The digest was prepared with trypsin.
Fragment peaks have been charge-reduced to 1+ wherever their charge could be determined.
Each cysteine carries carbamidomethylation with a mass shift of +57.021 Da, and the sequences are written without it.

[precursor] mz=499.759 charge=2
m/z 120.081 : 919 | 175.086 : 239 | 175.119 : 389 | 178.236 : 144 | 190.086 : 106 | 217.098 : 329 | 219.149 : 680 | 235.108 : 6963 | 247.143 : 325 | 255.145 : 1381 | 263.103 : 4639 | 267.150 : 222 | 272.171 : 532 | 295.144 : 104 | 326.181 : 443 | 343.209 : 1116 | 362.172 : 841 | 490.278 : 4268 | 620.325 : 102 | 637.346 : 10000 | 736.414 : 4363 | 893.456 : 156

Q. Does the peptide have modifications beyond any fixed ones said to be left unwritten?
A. No, nothing to report.

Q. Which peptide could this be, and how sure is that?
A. DFVFFAPR
ID confidence: 99%

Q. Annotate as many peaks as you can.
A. y1 = 175.119, y2 = 272.171, y3 = 343.209, y4 = 490.278, y5 = 637.346, y6 = 736.414, b2 = 263.103, b3 = 362.172, y2-NH3 = 255.145, y3-NH3 = 326.181, y5-NH3 = 620.325, a2 = 235.108, internal FV-CO = 219.149, internal FV = 247.143, internal FF-CO = 267.150, internal FF = 295.144, imm(F) = 120.081

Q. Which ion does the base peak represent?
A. The annotation at m/z 637.346 is y5, which stands for the last 5 residues (FFAPR), charge 1+.